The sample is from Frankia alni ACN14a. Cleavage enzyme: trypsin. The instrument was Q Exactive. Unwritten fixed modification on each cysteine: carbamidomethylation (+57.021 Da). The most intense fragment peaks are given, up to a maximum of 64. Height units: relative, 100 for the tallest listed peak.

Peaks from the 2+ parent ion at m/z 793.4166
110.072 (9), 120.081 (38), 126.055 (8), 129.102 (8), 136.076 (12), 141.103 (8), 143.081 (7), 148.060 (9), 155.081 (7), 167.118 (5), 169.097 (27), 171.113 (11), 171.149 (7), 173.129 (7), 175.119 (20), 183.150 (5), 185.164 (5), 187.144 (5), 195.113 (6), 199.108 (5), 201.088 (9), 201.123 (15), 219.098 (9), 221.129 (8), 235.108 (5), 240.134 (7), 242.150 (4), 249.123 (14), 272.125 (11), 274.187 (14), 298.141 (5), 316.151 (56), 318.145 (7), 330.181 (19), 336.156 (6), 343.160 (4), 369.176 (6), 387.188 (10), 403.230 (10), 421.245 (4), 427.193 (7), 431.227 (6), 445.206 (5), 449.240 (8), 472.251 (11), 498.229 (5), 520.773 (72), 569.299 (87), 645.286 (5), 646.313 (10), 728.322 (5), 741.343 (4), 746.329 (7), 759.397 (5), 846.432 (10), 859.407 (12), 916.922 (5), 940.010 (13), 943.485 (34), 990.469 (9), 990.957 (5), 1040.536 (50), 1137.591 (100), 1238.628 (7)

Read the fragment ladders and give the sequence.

The 2+ precursor ion, m/z 793.4166, has neutral mass 1584.819 Da.

y series from the C-terminal end, starting value H2O + H+ (19.018):
y1 175.119: +156.101 = R
y2 274.187: +99.068 = V
y3 403.230: +129.043 = E
y? 646.313: +243.083 = a gap (could be D + Q, or E + N, or G + W, in either order)
y? 759.397: +113.084 = L/I
y? 846.432: +87.035 = S
y? 943.485: +97.053 = P
y? 1040.536: +97.051 = P
y? 1137.591: +97.055 = P
y? 1238.628: +101.037 = T
Remainder from the last y ion to MH+: 347.20 = residues not identified by this step

b ladder, starting at 1.007 for a proton, read from the N-terminus:
b2 201.123: +200.116 = a gap (could be L/I + S, or T + V, in either order)
b4 449.240: +248.117 = a gap (could be F + T, in either order)

Between the cleavages of b 201.123 and y 1238.628, by the precursor mass: 147.08 = F

From these steps alone: [gap 200.116]FTPPPSL[gap 243.083]EVR. Read L as L or I.

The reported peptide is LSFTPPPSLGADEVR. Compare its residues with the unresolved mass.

- LS: calculated 200.116, observed 200.116
- GAD: calculated 243.086, observed 243.083
The whole peptide comes to 1584.815 Da, against 1584.819 measured.

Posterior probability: 0.99
Peaks accounted for: y(1) (175.119); y(2) (274.187); y(3) (403.230); y(6) (646.313); y(7) (759.397); y(8) (846.432); y(9) (943.485); y(9)^2 (472.251); y(10) (1040.536); y(10)^2 (520.773); y(11) (1137.591); y(11)^2 (569.299); y(12) (1238.628); b(2) (201.123); b(4) (449.240); b(3)-18 (330.181); b(4)-18 (431.227); a(2) (173.129); a(4) (421.245); internal-PP-28 (167.118); internal-LG (171.113); internal-PP (195.113); internal-TP (199.108); internal-FT-28 (221.129); internal-SF (235.108); internal-LGA (242.150); internal-FT (249.123); internal-SFT-18 (318.145); internal-SFT (336.156); immonium F (120.081)